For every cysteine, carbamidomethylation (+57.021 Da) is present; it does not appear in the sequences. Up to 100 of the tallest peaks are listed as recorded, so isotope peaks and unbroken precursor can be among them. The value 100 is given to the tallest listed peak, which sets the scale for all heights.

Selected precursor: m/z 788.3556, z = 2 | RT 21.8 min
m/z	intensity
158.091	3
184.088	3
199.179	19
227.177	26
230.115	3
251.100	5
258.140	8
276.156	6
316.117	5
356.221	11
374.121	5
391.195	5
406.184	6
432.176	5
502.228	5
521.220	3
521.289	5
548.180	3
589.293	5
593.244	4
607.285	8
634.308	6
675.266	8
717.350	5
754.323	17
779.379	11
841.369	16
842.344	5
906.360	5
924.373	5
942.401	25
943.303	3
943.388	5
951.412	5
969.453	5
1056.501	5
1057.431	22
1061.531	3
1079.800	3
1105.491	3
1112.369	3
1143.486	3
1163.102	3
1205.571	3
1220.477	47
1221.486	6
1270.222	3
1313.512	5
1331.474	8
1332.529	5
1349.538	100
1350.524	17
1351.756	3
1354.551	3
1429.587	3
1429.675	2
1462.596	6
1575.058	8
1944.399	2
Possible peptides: {"IIEYDTSFSEDEK": 0.99}
PTMs: none | Formula: C69H102N14O28 | Bonds covered: 11 of 12 | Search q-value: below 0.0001 | Precursor neutral mass: 1574.697 Da
Peak assignments: [(199.179, "a2"), (227.177, "b2"), (258.140, "y2-18"), (276.156, "y2"), (356.221, "b3"), (374.121, "int. EDE"), (521.220, "int. IEYD"), (634.308, "b5"), (675.266, "y11^2"), (717.350, "b6-18"), (754.323, "y6"), (841.369, "y7"), (942.401, "y8"), (969.453, "b8"), (1056.501, "b9"), (1057.431, "y9"), (1220.477, "y10"), (1221.486, "y10 M+1"), (1332.529, "y11-17"), (1349.538, "y11"), (1429.587, "b12"), (1462.596, "y12")]

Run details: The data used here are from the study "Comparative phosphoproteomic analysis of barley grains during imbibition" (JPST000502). The digestion used trypsin. Run on TripleTOF 5600.